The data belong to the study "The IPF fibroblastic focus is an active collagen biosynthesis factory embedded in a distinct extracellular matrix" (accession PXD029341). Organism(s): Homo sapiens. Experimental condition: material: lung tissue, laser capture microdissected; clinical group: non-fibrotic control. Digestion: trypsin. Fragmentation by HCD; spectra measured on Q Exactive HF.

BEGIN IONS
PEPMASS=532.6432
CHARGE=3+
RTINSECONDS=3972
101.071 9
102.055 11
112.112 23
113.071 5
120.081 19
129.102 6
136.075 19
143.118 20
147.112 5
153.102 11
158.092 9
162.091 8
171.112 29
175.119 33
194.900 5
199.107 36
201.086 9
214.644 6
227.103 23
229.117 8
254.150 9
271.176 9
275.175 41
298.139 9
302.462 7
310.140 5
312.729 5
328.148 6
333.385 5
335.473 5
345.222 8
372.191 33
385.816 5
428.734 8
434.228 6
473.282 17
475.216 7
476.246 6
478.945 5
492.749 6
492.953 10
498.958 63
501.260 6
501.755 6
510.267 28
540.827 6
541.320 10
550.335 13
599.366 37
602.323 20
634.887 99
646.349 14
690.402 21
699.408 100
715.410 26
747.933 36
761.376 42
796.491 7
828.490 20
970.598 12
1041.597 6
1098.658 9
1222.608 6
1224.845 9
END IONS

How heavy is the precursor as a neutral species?
1594.908 Da, found by subtracting 1.00728 from the m/z and multiplying the difference by 3.

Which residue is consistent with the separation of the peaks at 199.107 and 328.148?
The difference is 129.041, which corresponds to glutamate (E), residue mass 129.043.

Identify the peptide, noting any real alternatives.
TPEAVQK[+14.0157]LLEQGLR
ID confidence: 0.90

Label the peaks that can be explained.
101.071,immonium Q
102.055,immonium E
158.092,y1-NH3
171.112,a2
175.119,y1
199.107,b2
201.086,int. EA
227.103,int. PE
271.176,y2-NH3
298.139,int. PEA
310.140,b3-H2O
328.148,b3
345.222,y3
473.282,y4
498.958,y13 3+
540.827,y9-H2O 2+
541.320,y9-NH3 2+
599.366,y10 2+
602.323,y5
634.887,y11 2+
646.349,b12-NH3 2+
690.402,y12-H2O 2+
699.408,y12 2+
715.410,y6
747.933,y13 2+
828.490,y7
970.598,y8
1098.658,y9